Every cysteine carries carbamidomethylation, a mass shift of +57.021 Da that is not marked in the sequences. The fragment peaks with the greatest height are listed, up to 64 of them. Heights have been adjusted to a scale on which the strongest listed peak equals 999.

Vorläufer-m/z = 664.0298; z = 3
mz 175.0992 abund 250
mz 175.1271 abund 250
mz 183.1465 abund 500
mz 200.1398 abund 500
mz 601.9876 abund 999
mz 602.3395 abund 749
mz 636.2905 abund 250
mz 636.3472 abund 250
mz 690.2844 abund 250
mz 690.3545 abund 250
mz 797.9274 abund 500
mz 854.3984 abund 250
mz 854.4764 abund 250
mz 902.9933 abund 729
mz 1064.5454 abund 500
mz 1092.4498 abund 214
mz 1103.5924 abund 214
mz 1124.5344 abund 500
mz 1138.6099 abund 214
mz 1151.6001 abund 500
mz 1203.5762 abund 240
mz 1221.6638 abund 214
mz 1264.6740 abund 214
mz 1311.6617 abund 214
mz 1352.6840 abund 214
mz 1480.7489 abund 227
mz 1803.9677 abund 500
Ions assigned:
  690.3545 y12^2
  1151.6001 y10
  1264.6740 y11
  1480.7489 y13
  1803.9677 y16
Proposed peptides:
1. SVPILTDLSTDFKPELSK (90%)
Mods: none; Chemical formula: C90H148N20O30; Precursor error: +0.3 ppm; Bonds covered: 5 of 17; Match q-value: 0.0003; Neutral mass: 1989.068 Da; Order not shown by the fragments: S1-V2, P3-L5, S9-K18

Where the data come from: Sample conditions: organism: Schwanniomyces etchellsii; strain: CECT 11406; material: yeast cells. Digest: trypsin. What were the spectra measured on? TripleTOF 6600+.